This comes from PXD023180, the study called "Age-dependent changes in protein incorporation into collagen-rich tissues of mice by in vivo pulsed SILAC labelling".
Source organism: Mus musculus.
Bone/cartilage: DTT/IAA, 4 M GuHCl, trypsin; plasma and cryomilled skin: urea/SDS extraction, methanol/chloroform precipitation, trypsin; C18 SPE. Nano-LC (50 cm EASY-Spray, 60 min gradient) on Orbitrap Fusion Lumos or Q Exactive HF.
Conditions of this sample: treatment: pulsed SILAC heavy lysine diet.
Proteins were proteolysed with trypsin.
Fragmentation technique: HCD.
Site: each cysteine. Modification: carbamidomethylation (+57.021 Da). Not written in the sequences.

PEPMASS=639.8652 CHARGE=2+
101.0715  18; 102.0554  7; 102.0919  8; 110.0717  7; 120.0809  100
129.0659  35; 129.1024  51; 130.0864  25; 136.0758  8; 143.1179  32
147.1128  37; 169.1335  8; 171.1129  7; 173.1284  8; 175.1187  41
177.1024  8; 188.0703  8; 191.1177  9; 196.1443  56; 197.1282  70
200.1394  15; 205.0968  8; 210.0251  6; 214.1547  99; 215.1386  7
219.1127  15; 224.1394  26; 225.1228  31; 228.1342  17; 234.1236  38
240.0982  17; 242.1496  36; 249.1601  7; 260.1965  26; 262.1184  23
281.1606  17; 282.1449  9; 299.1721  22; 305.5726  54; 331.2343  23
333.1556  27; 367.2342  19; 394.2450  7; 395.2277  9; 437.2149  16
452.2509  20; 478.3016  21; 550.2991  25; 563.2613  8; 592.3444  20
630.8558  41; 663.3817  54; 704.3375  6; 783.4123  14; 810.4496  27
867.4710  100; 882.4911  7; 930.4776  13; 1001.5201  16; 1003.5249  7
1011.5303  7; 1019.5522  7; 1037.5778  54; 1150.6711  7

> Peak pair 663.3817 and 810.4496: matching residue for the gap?
Spacing 147.0679 -> phenylalanine (F), residue mass 147.0684.

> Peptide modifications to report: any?
No modifications to list.

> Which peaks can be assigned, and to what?
147.11 y(1)
260.20 y(2)
331.23 y(3)
478.30 y(4)
592.34 y(5)
663.38 y(6)
810.45 y(7)
867.47 y(8)
1037.58 y(10)
1150.67 y(11)
242.15 b(2)
299.17 b(3)
129.10 y(1)-H2O
130.09 y(1)-NH3
224.14 b(2)-H2O
225.12 b(2)-NH3
281.16 b(3)-H2O
282.14 b(3)-NH3
394.25 b(4)-H2O
395.23 b(4)-NH3
452.25 b(5)-NH3
783.41 b(8)-H2O
930.48 b(9)-H2O
1001.52 b(10)-H2O
101.07 a(1)
214.15 a(2)
630.86 precursor-H2O 2+
143.12 int. LG-CO
171.11 int. LG
177.10 int. GF-CO
191.12 int. FA-CO
205.10 int. GF
219.11 int. FA
228.13 int. GLG
234.12 int. NF-CO
262.12 int. NF
333.16 int. FAN
120.08 imm F

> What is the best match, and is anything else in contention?
QLGLGFANFALK
Reliability: confident

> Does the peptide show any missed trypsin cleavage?
None were missed.

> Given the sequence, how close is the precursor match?
The calculated m/z is 639.8639, so the error is +2.1 ppm.